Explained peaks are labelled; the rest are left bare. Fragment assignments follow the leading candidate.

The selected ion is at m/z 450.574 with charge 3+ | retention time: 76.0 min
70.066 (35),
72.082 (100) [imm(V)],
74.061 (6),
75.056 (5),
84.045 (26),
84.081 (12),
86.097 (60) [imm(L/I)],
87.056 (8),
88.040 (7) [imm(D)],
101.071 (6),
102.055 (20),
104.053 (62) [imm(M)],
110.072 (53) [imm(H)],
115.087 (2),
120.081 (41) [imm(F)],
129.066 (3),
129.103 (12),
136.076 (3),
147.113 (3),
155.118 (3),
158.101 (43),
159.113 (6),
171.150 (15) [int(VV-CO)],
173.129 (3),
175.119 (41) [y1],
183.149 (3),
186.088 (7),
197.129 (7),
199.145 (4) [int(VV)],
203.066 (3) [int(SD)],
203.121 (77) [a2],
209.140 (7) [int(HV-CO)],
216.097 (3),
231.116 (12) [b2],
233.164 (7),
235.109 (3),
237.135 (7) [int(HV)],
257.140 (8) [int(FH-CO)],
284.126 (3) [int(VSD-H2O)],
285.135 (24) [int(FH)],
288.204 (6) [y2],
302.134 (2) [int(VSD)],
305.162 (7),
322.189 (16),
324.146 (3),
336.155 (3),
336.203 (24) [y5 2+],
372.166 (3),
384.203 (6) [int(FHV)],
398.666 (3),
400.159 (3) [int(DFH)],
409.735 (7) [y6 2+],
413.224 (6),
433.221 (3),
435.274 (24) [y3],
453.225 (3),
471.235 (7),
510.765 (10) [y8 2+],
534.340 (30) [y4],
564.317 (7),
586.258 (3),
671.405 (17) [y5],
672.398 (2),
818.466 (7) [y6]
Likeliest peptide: MVVSDFHVFIR
How sure: secure, 99%
Formula: C63H96N16O15S | Theoretical neutral mass: 1348.6962 Da | Bond coverage: 8 of 10 | Protein match: Serine aminopeptidase S33 domain-containing protein (MGLL, A0ABI7WSU9) | Species: Felis catus | Measured neutral mass: 1348.700 Da | Residues the ladder does not order: M1-V2, S4-D5

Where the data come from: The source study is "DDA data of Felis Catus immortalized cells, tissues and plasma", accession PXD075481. The material is from Felis catus. For digestion, trypsin was used. Fragmentation by HCD; spectra measured on Q Exactive HF.